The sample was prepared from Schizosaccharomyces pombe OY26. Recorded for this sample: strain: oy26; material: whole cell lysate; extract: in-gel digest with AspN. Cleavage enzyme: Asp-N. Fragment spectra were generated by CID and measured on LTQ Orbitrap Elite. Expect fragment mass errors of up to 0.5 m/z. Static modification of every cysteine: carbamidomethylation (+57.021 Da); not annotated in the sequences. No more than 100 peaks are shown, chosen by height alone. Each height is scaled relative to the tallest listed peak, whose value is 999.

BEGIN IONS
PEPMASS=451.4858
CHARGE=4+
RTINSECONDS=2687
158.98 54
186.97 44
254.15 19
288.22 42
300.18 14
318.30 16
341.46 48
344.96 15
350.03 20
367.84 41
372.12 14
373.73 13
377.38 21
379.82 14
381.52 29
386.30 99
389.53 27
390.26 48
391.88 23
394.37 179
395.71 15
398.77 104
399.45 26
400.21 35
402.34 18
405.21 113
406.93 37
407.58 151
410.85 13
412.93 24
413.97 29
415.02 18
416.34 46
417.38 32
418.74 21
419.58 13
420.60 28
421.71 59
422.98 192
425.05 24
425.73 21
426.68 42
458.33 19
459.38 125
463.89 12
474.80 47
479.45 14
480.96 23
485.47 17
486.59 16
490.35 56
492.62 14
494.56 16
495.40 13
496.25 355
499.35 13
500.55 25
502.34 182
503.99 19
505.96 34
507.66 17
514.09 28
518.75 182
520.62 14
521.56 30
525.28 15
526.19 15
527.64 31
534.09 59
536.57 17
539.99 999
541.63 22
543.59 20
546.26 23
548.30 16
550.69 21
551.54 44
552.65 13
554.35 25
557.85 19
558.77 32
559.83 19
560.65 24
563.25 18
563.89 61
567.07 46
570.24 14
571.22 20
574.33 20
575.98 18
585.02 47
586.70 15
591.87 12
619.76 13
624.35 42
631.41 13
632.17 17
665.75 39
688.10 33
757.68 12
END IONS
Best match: DAIEKKQFAHAM[Oxidation]ELR [0.99]
Modifications: oxidation on M12
Error: -0.2 ppm
Intensity explained: 30%
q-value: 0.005
Protein match: ATP-dependent 6-phosphofructokinase (pfk1, O42938)
Position in protein: 540-554
Species: Schizosaccharomyces pombe
Neutral mass: 1801.914 Da
Order not fixed by the main ion series: D1-A2, E4-Q7, F8-E13, L14-R15
Fragment matches: y2 (288.22) | y12(3+) (502.34) | y13(3+) (539.99) | b2 (186.97) | b7(2+) (407.58) | a2 (158.98)